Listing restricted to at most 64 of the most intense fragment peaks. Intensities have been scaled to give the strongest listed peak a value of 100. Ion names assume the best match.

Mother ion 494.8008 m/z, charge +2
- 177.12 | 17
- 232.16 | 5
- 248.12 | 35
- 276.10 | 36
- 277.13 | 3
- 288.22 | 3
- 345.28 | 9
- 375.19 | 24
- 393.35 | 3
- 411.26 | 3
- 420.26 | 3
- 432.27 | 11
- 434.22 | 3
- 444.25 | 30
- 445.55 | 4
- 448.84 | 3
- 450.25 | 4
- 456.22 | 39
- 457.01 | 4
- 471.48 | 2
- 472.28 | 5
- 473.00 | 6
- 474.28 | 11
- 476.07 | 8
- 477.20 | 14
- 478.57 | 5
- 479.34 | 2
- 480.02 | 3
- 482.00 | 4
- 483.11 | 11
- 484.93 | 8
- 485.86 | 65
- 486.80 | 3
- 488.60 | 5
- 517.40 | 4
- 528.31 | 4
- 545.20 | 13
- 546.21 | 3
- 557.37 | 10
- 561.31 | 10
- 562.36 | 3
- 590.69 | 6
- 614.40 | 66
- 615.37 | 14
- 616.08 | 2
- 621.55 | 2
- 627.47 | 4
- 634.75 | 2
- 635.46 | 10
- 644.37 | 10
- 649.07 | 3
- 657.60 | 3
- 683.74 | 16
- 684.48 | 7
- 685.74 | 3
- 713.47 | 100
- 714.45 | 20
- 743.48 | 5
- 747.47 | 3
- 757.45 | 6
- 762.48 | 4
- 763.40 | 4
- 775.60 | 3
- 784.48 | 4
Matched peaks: y2 +GR at 232.16, y3 +I at 345.28, y4 +V at 444.25, y5 +I at 557.37, y6 +G at 614.40, y7 +V at 713.47, y8 +A at 784.48, b2 +[Carbamidomethyl]-FA at 276.10, b3 +V at 375.19, b4 +G at 432.27, b5 +I at 545.20, b6 +V at 644.37, b7 +I at 757.45, a1 at 177.12, a2 at 248.12, precursor-H2O^2 at 485.86, b5 M+1 at 546.21, y6 M+1 at 615.37, y7 M+1 at 714.45
Top hit: [Carbamidomethyl]-FAVGIVIGR (confidence 0.80)

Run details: Sample: Rattus norvegicus. Conditions of this sample: strain: A10 (ATCC CRL-1476); material: aortic vascular smooth muscle cells; medium: high glucose DMEM with 10% fetal bovine serum; treatment: rabbit serum control pull-down; extract: immunoprecipitate eluate. Enzymatic digestion was performed using trypsin. Fragment spectra were generated by CID and measured on LTQ Orbitrap Elite. Low-resolution MS/MS; allow 0.5 m/z on fragment masses.